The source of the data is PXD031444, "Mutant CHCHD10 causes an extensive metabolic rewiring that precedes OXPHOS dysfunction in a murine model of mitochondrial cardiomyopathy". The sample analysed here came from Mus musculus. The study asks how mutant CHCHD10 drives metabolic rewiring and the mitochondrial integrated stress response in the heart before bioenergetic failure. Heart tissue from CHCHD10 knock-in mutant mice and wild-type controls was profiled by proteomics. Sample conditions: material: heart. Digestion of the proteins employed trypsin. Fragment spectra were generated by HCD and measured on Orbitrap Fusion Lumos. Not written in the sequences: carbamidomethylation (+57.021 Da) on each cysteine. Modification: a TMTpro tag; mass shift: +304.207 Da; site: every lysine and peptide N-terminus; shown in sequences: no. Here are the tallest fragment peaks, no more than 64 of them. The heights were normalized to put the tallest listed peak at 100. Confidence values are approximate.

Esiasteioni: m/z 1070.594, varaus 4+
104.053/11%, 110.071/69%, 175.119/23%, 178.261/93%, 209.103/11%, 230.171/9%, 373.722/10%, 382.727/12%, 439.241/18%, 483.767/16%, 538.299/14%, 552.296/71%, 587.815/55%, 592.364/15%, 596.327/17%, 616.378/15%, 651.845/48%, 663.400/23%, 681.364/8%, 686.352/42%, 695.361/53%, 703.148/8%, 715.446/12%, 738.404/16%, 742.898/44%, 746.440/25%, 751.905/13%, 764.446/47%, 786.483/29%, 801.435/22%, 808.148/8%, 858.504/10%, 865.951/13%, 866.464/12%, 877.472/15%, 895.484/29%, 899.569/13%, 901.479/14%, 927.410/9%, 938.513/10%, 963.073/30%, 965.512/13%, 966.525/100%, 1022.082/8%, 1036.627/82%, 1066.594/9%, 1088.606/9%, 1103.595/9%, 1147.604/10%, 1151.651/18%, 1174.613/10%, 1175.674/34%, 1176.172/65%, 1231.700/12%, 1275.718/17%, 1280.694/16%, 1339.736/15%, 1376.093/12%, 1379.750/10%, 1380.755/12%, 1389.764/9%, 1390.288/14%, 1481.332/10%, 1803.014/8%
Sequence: SSLATMAHAQSLVEAQPNVDKLVEDHLAVQSLIR
Reliability: confident
Mods: only the fixed ones
Share of listed intensity explained: 75%
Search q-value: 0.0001
From protein: 2-oxoglutarate dehydrogenase complex component E1 (Ogdh, Q60597)
Residues: 102-135
Neutral mass: 4278.347 Da
Order not shown by the fragments: S1-L3, P17-D20, K21-L22, Q30-I33
What each peak is: 175.119 is y_1, 616.378 is y_5, 715.446 is y_6, 786.483 is y_7, 899.569 is y_8, 1036.627 is y_9, 1151.651 is y_10, 1280.694 is y_11, 1379.750 is y_12, 963.073 is y_14 2+, 1175.674 is y_18 2+, 1339.736 is y_21 2+, 592.364 is b_3, 663.400 is b_4, 764.446 is b_5, 895.484 is b_6, 966.525 is b_7, 1103.595 is b_8, 552.296 is b_8 2+, 1174.613 is b_9, 587.815 is b_9 2+, 651.845 is b_10 2+, 695.361 is b_11 2+, 751.905 is b_12 2+, 801.435 is b_13 2+, 865.951 is b_14 2+, 901.479 is b_15 2+, 965.512 is b_16 2+, 1380.755 is y_22-NH3 2+, 746.440 is b_5-H2O, 877.472 is b_6-H2O, 686.352 is b_11-H2O 2+, 742.898 is b_12-H2O 2+, 209.103 is internal-AH, 858.504 is internal-PNVDK, 104.053 is imm M, 110.071 is imm H, 1176.172 is y_18 2+ M+1